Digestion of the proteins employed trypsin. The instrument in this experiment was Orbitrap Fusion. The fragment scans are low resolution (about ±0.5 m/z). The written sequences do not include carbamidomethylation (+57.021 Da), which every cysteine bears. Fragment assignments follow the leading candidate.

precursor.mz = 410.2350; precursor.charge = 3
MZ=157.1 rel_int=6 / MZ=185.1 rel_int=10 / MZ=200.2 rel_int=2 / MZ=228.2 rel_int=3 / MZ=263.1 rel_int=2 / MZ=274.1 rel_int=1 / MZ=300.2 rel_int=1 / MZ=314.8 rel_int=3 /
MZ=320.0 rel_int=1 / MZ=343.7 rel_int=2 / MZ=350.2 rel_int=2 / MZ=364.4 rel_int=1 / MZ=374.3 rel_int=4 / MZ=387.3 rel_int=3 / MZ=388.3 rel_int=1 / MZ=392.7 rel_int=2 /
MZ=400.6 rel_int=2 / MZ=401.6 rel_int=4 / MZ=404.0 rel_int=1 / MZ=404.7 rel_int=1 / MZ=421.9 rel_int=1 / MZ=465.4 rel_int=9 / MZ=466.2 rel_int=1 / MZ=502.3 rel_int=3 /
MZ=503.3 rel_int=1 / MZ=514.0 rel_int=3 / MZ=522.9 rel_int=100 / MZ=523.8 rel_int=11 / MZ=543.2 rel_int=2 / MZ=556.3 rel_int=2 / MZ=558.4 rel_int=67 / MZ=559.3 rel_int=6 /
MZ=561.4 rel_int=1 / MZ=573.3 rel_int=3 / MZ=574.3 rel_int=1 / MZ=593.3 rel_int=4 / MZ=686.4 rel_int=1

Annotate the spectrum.
y(3)	387.3
y(4)	502.3
y(5)	573.3
y(6)	686.4
y(6)^2+	343.7
y(8)^2+	465.4
y(9)^2+	522.9
y(10)^2+	558.4
b(2)	185.1
y(5)-NH3	556.3
y(4) isotope	503.3
y(5) isotope	574.3

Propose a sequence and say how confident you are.
IADDKIADLVR (0.99)

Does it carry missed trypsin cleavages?
Cleavage was missed after K5, for a total of 1.